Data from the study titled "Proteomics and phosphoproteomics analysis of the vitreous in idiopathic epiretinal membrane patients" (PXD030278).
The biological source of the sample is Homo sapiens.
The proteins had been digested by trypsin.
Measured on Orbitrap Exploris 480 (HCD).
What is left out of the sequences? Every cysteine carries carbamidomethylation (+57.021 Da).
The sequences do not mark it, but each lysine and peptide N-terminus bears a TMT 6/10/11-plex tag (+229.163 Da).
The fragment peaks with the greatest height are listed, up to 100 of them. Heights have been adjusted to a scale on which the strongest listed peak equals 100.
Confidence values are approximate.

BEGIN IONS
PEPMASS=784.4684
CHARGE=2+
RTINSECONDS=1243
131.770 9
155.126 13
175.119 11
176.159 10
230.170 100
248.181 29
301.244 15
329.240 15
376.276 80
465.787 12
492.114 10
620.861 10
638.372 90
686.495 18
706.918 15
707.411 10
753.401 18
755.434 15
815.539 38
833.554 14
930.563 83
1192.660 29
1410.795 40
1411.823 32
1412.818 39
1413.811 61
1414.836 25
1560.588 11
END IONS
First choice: VKEN(deam)FDK (prob. 98%)
Elemental formula: C63[13C]12H121N12[15N]3O20; Monoisotopic mass: 1566.9226 Da; Precursor mass error: -0.2 ppm; Bonds covered: 5 of 6; Order taken from the database: F5-D6
Peak annotations:
m/z 230.170: intact tag
m/z 301.244: a1
m/z 329.240: b1
m/z 376.276: y1
m/z 465.787: b4++
m/z 638.372: y3
m/z 686.495: b2
m/z 753.401: y4
m/z 815.539: b3
m/z 930.563: b4
m/z 1192.660: b6